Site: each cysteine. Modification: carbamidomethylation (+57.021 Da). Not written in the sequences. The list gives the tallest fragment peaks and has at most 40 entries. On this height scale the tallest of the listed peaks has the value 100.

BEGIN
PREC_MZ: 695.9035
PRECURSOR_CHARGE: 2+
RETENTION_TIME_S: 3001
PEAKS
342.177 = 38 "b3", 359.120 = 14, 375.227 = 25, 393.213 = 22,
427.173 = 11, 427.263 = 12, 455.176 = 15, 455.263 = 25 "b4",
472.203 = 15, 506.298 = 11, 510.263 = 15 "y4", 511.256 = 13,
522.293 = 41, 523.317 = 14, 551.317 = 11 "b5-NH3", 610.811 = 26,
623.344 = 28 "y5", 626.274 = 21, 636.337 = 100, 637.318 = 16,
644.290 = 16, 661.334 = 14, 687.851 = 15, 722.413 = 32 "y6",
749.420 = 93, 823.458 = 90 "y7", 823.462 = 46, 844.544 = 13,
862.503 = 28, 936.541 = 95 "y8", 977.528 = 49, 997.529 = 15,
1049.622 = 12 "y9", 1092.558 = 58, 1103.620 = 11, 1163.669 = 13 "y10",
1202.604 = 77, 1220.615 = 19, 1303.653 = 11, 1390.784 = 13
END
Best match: LNNLITVIYAEK
Certainty: 0.99
Also possible: -
Monoisotopic mass: 1389.7868 Da | Share of listed intensity explained: 30% | Measured neutral mass: 1389.792 Da | Order not shown by the fragments: L1-N2, Y9-K12
Further peaks fit a co-eluting peptide: ATQDDLINFLDK, 2+, precursor 696.86. Ions: 375.227 y3 | 522.293 y4 | 636.337 y5 | 644.290 b6 | 749.420 y6 | 862.503 y7 | 977.528 y8 | 1092.558 y9 | 1220.615 y10

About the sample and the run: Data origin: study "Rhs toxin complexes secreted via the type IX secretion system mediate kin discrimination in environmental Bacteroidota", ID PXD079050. Organism: Chryseobacterium nematophagum. Conditions of this sample: material: culture supernatant (secreted proteins); time: overnight culture; extract: TCA precipitation. Protease for the digest: trypsin. Mass spectrometer: timsTOF HT.